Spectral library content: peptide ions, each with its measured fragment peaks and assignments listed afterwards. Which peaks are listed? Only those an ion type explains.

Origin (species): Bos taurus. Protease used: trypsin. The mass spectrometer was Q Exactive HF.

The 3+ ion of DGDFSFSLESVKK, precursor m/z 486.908
[
120.081: 100.0 [imm(F)]
129.102: 35.8 [y1-H2O]
145.061: 14.1 [a2]
147.113: 45.8 [y1]
173.056: 30.0 [b2]
288.081: 13.4 [b3]
590.348: 12.4 [y5]
703.435: 13.1 [y6]
790.469: 24.1 [y7]
937.529: 13.8 [y8]
1024.563: 16.3 [y9]
]
Estimated confidence: very strong, 99%

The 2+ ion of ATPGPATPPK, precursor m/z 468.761
[
70.066: 58.4 [imm(P)]
74.061: 8.4 [imm(T)]
84.081: 26.0 [imm(K-NH3)]
129.102: 45.8 [y1-H2O]
130.086: 11.1 [y1-NH3]
145.097: 24.7 [a2]
147.113: 27.8 [y1]
155.081: 17.9 [b2-H2O]
173.091: 23.2 [b2]
242.148: 6.2 [a3]
244.165: 7.4 [y2]
305.681: 21.9 [y6^2]
341.216: 24.7 [y3]
382.719: 100.0 [y8^2]
442.262: 7.9 [y4]
610.354: 13.0 [y6]
667.373: 13.9 [y7]
764.419: 14.4 [y8]
]
Estimated confidence: very strong, 99%

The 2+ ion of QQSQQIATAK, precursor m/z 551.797
[
84.045: 23.8 [imm(Q-NH3)]
84.081: 46.1 [imm(K-NH3)]
86.097: 29.6 [imm(L/I)]
101.071: 26.2 [a1]
129.102: 79.5 [y1-H2O]
130.086: 25.7 [y1-NH3]
147.113: 45.0 [y1]
216.098: 22.8 [int. QS]
218.149: 21.3 [y2]
239.114: 20.2 [b2-H2O]
240.097: 44.9 [b2-NH3]
242.150: 21.3 [int. QI]
257.123: 10.0 [b2]
319.198: 30.5 [y3]
327.128: 10.0 [b3-NH3]
390.236: 43.2 [y4]
503.319: 21.9 [y5]
542.794: 100.0 [prec-H2O^2]
582.263: 8.1 [b5-H2O]
583.247: 8.4 [b5-NH3]
614.349: 8.2 [y6-NH3]
631.372: 21.4 [y6]
766.385: 12.4 [b7-H2O]
846.467: 29.7 [y8]
]
Estimated confidence: very strong, 99%

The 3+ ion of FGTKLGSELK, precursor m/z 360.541
[
84.045: 5.0 [imm(E-H2O)]
84.081: 20.2 [imm(K-NH3)]
86.097: 65.6 [imm(L/I)]
102.055: 10.3 [imm(E)]
120.081: 100.0 [imm(F)]
129.102: 35.6 [y1-H2O]
130.086: 7.7 [y1-NH3]
147.113: 10.8 [y1]
171.114: 2.4 [int. LG]
177.102: 19.3 [a2]
205.097: 4.3 [b2]
260.198: 7.7 [y2]
387.740: 2.8 [y7^2]
466.774: 12.0 [y9^2]
533.294: 6.7 [y5]
646.381: 10.0 [y6]
]
Estimated confidence: very strong, 99%

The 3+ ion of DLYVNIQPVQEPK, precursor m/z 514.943
[
129.102: 20.5 [y1-H2O]
130.086: 10.0 [y1-NH3]
136.076: 70.9 [imm(Y)]
147.113: 11.3 [y1]
169.133: 7.7 [int. PV-CO]
197.128: 7.6 [int. PV]
200.139: 11.6 [int. NI-CO]
201.123: 100.0 [a2]
214.119: 9.8 [int. VN]
227.102: 5.7 [int. EP]
228.134: 12.5 [int. NI]
229.118: 29.7 [b2]
235.144: 18.6 [int. YV-CO]
244.165: 21.3 [y2]
258.108: 11.5 [int. QE]
263.138: 15.1 [int. YV]
325.185: 13.6 [int. QPV]
349.193: 6.9 [y6^2]
355.199: 5.3 [y3-H2O]
373.210: 7.4 [y3]
377.180: 21.8 [int. YVN]
392.181: 28.0 [b3]
404.220: 7.3 [y7-H2O^2]
454.229: 30.4 [int. PVQE]
491.249: 11.7 [b4]
501.265: 11.3 [y4]
600.332: 8.4 [y5]
605.291: 15.7 [b5]
697.389: 99.6 [y6]
808.417: 13.2 [y7-NH3]
]
Estimated confidence: very strong, 99%